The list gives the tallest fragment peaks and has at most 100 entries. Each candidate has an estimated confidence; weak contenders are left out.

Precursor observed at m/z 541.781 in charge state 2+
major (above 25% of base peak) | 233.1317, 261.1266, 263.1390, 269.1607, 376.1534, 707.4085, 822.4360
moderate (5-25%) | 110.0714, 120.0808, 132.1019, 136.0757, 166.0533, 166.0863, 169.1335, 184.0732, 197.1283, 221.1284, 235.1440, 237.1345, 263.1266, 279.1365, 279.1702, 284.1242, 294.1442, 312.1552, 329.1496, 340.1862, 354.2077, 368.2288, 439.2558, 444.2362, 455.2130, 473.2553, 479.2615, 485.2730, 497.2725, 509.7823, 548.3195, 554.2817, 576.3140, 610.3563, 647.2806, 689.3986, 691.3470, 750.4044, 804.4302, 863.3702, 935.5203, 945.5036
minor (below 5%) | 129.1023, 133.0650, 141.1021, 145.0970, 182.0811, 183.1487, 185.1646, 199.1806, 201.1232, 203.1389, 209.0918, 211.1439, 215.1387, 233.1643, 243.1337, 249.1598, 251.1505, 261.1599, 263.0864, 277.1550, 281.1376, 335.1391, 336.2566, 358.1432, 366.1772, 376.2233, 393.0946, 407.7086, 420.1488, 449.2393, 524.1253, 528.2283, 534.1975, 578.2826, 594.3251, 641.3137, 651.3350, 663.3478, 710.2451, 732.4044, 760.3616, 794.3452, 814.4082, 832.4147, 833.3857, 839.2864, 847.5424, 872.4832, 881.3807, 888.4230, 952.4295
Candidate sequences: {"M[Oxidation]LDPLEVHL": "99%"}
Modifications: oxidation on M1 | Elemental formula: C48H79N11O15S | Monoisotopic mass: 1081.5478 Da | Bonds covered: 8 of 8
Annotated peaks:
132.1019	y1
269.1607	y2
368.2288	y3
497.2725	y4
610.3563	y5
707.4085	y6
354.2077	y6^2
822.4360	y7
935.5203	y8
261.1266	b2
376.1534	b3
814.4082	b7
251.1505	y2-H2O
479.2615	y4-H2O
689.3986	y6-H2O
804.4302	y7-H2O
197.1283	b2-CH4SO
312.1552	b3-CH4SO
358.1432	b3-H2O
651.3350	b6-CH4SO
750.4044	b7-CH4SO
233.1317	a2
509.7823	precursor-CH4SO^2
183.1487	internal-PL-CO
211.1439	internal-PL
215.1387	internal-LE-CO
237.1345	internal-VH
243.1337	internal-LE
340.1862	internal-PLE
366.1772	internal-EVH
439.2558	internal-LDPL
455.2130	internal-DPLE
576.3140	internal-PLEVH
110.0714	immonium H

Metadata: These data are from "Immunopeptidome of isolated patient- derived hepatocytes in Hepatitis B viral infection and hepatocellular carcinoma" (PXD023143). Source organism: Homo sapiens. Experimental condition: extract: HLA-I bound peptides (immunoprecipitation). The workflow contained no protease digestion step. Fragmentation was carried out by HCD, with Orbitrap Fusion Lumos as the instrument.